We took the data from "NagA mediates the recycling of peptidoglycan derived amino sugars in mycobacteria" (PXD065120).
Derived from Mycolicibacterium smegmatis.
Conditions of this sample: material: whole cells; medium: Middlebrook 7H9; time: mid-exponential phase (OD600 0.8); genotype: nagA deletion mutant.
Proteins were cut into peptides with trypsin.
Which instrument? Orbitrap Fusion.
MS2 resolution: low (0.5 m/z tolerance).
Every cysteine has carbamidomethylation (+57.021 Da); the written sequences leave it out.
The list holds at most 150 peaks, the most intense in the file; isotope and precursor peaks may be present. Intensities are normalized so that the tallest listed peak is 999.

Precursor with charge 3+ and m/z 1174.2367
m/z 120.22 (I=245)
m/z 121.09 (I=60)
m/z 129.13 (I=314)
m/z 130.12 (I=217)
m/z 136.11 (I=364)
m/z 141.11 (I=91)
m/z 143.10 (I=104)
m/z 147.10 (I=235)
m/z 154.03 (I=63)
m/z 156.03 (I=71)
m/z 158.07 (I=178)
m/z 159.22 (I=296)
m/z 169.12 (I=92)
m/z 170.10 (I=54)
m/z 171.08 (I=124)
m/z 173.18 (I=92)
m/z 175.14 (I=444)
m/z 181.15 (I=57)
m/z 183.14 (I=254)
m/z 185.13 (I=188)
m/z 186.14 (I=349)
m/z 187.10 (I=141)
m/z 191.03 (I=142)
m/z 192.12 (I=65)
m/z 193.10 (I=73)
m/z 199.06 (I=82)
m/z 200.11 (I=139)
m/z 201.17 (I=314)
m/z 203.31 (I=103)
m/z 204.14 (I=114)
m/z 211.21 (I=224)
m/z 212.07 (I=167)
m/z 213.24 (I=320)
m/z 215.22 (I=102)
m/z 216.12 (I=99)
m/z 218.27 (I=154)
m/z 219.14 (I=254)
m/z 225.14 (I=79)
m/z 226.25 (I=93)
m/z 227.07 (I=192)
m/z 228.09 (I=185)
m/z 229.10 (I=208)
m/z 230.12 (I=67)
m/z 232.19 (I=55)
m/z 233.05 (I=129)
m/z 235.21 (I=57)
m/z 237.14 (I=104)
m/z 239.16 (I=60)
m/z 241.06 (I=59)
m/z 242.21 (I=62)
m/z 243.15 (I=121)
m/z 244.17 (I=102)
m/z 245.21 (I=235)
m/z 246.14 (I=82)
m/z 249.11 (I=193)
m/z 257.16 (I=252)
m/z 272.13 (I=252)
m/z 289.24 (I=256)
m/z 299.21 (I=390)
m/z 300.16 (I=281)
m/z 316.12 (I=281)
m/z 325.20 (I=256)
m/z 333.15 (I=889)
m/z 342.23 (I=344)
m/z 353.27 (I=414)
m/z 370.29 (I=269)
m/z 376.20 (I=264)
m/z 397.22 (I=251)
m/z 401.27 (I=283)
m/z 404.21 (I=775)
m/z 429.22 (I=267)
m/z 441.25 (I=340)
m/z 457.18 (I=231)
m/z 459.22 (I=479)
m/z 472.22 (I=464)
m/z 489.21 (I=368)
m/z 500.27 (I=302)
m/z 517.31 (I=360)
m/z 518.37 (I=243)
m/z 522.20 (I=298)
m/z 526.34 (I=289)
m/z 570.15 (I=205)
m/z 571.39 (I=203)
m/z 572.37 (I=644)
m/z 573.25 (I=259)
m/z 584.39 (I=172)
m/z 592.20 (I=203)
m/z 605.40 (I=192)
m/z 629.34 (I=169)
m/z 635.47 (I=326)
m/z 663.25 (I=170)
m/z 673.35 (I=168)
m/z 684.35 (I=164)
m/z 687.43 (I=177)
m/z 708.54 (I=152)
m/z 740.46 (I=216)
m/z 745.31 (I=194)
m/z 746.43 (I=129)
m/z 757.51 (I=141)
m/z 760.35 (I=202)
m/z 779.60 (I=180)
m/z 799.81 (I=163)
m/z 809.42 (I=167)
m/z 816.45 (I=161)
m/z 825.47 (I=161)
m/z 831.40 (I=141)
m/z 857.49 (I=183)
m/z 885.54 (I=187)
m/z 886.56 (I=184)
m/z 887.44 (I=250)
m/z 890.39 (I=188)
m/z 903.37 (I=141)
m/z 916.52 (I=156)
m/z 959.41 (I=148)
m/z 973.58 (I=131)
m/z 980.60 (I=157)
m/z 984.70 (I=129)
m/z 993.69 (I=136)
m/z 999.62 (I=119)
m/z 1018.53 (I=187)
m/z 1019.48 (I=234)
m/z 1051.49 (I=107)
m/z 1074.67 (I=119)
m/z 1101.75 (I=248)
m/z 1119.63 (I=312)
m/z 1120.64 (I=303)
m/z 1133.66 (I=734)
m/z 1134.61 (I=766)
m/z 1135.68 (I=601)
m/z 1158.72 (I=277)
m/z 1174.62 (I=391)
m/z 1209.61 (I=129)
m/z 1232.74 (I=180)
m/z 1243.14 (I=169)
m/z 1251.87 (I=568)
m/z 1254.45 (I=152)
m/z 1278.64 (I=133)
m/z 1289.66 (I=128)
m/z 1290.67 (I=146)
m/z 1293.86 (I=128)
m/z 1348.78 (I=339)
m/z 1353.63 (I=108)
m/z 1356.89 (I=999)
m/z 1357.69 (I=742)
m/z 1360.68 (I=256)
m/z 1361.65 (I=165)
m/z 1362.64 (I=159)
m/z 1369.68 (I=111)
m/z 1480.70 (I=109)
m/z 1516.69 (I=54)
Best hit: FANALYEPIWNNNYVDHVQITMAEDIGLGGR
ID confidence: 0.99
Chemical formula: C158H234N42O48S | Theoretical neutral mass: 3519.6881 Da | Organism: Mycolicibacterium smegmatis | Residues the ladder does not order: F1-A2, Y6-E7, P8-I9, N11-V18, G27-L28
What each peak is:
  136.11 imm Y
  158.07 y1-NH3
  159.22 imm W
  175.14 y1
  219.14 b2
  232.19 y2
  272.13 y3-NH3
  289.24 y3
  316.12 b3-NH3
  333.15 b3
  376.20 a4
  404.21 b4
  441.25 y5-H2O
  459.22 y5
  500.27 b5-NH3
  517.31 b5
  572.37 y6
  573.25 y6 isotope
  687.43 y7
  809.42 b7
  816.45 y8
  887.44 y9
  1018.53 y10
  1019.48 b9
  1101.75 y20(2+) or y29(3+)
  1119.63 y11
  1158.72 y21(2+)
  1232.74 y12
  1251.87 y22(2+)
  1353.63 b23(2+)
  1356.89 y24(2+)
  1360.68 y13
  1361.65 y13 isotope